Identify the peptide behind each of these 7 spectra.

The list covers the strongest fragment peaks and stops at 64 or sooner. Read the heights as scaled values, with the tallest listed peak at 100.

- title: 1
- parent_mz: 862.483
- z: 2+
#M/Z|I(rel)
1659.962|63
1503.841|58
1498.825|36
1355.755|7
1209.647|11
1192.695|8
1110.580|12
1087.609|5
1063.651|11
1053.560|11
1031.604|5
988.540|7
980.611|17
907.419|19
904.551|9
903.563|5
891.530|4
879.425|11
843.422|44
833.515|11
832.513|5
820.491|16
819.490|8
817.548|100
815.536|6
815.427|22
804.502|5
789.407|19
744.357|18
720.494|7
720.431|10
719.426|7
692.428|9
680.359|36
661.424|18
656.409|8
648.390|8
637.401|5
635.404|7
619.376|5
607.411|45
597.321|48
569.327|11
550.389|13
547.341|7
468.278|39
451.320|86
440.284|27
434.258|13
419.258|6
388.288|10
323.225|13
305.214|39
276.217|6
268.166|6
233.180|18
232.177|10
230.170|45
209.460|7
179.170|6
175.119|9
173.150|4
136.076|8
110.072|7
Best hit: [TMTpro]-YEM[Oxidation]YPLGVK[TMTpro] 99%
Marked peaks: 136.076 [Imm-Y], 268.166 [internal PLG], 305.214 [whole tag], 440.284 [a1], 451.320 [y1], 468.278 [b1], 550.389 [y2], 569.327 [a2], 597.321 [b2], 607.411 [y3], 680.359 [b3-64], 720.494 [y4], 744.357 [b3], 817.548 [y5], 843.422 [b4-64], 879.425 [a4], 907.419 [b4], 980.611 [y6], 1053.560 [b6-64], 1063.651 [y7-64], 1110.580 [b7-64], 1192.695 [y8-64], 1209.647 [b8-64]

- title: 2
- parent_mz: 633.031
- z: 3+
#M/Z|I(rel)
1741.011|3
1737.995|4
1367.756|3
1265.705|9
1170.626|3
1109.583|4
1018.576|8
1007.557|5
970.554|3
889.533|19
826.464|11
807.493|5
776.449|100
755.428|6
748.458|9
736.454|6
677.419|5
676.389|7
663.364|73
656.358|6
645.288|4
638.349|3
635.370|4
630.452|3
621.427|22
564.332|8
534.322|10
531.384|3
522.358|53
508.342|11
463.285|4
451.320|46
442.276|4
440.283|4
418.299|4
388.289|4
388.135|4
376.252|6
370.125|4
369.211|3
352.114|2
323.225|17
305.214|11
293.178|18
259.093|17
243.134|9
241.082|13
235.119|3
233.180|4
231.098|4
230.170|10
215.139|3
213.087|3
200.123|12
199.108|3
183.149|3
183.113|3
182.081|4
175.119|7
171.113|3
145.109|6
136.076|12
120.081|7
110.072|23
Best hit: [TMTpro]-ASAELIEEEVAK[TMTpro] 99%
Marked peaks: 171.113 [internal VA], 215.139 [internal EL-28], 231.098 [internal EE-28], 241.082 [internal EE-18], 243.134 [internal EL], 259.093 [internal EE], 305.214 [whole tag], 370.125 [internal EEE-18], 376.252 [b1], 388.135 [internal EEE], 451.320 [y1], 463.285 [b2], 522.358 [y2], 534.322 [b3], 621.427 [y3], 635.370 [a4], 663.364 [b4], 748.458 [a5], 776.449 [b5], 889.533 [b6], 1018.576 [b7]

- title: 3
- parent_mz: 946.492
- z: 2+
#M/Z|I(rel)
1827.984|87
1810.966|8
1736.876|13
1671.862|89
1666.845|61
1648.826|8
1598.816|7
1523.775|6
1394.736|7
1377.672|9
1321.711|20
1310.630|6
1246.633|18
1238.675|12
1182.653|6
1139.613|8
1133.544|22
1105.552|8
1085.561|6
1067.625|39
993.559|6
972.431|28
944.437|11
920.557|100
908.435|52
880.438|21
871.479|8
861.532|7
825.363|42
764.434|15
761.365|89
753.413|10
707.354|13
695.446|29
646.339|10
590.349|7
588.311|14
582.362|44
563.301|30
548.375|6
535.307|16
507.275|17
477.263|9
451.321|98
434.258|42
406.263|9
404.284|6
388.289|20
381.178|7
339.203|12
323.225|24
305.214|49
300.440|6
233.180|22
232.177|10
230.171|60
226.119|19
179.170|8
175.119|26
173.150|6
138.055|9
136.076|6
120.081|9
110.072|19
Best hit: [TMTpro]-EEM[Oxidation]DFPQLMK[TMTpro] 99%
Marked peaks: 120.081 [Imm-F], 305.214 [whole tag], 339.203 [internal PQL], 406.263 [a1], 434.258 [b1], 451.321 [y1], 535.307 [a2], 563.301 [b2], 582.362 [y2], 646.339 [b3-64], 695.446 [y3], 761.365 [b4-64], 825.363 [b4], 908.435 [b5-64], 920.557 [y5], 944.437 [a5], 972.431 [b5], 1067.625 [y6], 1133.544 [b7-64], 1182.653 [y7], 1246.633 [b8-64], 1310.630 [b8], 1377.672 [b9-64], 1394.736 [y9-64]

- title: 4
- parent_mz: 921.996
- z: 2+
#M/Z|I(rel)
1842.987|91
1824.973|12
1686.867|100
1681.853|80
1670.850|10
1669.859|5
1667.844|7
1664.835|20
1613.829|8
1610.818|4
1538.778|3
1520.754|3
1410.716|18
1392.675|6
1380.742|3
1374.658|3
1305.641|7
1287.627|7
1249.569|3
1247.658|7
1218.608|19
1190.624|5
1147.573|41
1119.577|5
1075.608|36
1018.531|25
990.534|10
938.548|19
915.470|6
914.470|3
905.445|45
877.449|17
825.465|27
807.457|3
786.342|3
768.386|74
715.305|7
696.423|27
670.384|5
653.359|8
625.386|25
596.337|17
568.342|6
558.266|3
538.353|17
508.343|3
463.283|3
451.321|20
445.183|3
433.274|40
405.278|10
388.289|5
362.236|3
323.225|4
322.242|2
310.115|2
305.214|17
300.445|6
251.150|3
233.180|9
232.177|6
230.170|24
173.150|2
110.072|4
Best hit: [TMTpro]-QYGDHLEASSK[TMTpro] 99%
Marked peaks: 110.072 [Imm-H], 251.150 [internal HL], 305.214 [whole tag], 310.115 [internal GDH], 405.278 [a1], 433.274 [b1], 451.321 [y1], 538.353 [y2], 568.342 [a2], 596.337 [b2], 625.386 [y3], 653.359 [b3], 696.423 [y4], 768.386 [b4], 807.457 [y5-18], 825.465 [y5], 877.449 [a5], 905.445 [b5], 938.548 [y6], 990.534 [a6], 1018.531 [b6], 1075.608 [y7], 1119.577 [a7], 1147.573 [b7], 1218.608 [b8], 1247.658 [y9], 1287.627 [b9-18], 1305.641 [b9], 1374.658 [b10-18], 1392.675 [b10], 1410.716 [y10], 1842.987 [prec]

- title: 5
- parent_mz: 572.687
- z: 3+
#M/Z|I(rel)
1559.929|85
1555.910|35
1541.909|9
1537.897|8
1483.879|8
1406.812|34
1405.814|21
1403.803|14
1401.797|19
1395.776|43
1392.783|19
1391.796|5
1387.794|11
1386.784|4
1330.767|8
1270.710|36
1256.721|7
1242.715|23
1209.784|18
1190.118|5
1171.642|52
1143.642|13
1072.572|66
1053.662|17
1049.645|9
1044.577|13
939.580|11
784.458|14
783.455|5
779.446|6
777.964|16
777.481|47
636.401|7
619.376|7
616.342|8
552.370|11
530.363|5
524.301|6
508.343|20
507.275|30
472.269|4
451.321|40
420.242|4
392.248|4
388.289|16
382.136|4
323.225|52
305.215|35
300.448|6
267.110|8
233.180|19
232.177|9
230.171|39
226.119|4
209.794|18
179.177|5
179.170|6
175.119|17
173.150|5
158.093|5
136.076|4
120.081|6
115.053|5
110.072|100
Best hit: [TMTpro]-SDK[TMTpro]PQTK[TMTpro] 90%
Marked peaks: 305.215 [whole tag], 392.248 [b1], 451.321 [y1], 507.275 [b2], 552.370 [y2], 777.481 [y4], 939.580 [b3], 1209.784 [y5]

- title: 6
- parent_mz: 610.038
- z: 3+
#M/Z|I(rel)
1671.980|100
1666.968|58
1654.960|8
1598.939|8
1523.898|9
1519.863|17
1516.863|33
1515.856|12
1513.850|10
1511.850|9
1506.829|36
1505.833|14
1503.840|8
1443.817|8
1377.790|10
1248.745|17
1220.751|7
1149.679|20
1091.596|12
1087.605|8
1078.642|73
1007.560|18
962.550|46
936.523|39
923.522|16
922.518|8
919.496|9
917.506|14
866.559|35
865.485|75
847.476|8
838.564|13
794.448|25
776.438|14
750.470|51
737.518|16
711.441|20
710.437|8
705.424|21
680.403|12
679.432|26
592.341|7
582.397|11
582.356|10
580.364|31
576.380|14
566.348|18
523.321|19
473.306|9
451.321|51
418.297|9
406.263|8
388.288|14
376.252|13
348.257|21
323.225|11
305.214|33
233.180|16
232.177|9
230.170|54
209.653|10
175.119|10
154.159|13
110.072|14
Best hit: [TMTpro]-K[TMTpro]EPDAVEK[TMTpro] 99%
Marked peaks: 305.214 [whole tag], 451.321 [y1], 473.306 [b3-18(2+)], 580.364 [y2], 679.432 [y3], 737.518 [b1], 750.470 [y4], 838.564 [a2], 866.559 [b2], 962.550 [y6], 1078.642 [b4], 1091.596 [y7], 1149.679 [b5], 1220.751 [a6], 1248.745 [b6], 1377.790 [b7]

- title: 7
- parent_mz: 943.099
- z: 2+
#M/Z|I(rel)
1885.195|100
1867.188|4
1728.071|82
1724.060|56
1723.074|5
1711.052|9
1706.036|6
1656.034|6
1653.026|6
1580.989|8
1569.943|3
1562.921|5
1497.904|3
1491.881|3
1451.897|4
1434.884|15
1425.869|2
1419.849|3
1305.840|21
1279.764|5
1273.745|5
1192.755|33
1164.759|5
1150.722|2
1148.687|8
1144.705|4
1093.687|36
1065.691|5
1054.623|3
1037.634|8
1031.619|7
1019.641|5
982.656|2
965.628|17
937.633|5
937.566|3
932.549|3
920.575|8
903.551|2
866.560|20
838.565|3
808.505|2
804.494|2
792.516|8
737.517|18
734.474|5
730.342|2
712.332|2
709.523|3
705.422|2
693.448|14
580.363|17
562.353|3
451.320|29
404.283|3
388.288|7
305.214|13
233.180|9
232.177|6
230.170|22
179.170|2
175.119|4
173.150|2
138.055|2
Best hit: [TMTpro]-K[TMTpro]EVQVIEK[TMTpro] 99%
Marked peaks: 305.214 [whole tag], 451.320 [y1], 562.353 [y2-18], 580.363 [y2], 693.448 [y3], 709.523 [a1], 737.517 [b1], 792.516 [y4], 838.565 [a2], 866.560 [b2], 903.551 [y5-17], 920.575 [y5], 937.633 [a3], 965.628 [b3], 1019.641 [y6], 1065.691 [a4], 1093.687 [b4], 1148.687 [y7], 1164.759 [a5], 1192.755 [b5], 1305.840 [b6], 1434.884 [b7], 1885.195 [prec]

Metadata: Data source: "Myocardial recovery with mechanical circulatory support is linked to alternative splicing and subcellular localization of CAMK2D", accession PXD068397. Species of origin: Homo sapiens. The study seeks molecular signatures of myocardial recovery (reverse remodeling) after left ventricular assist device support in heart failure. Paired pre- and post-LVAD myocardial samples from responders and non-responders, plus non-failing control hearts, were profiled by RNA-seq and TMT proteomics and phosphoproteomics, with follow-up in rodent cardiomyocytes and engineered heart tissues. Peptides were produced with trypsin as the protease. The mass spectrometer used for acquisition was Q Exactive HF-X. Multiply charged fragments may be listed at their singly charged m/z, since the data were charge-deconvoluted.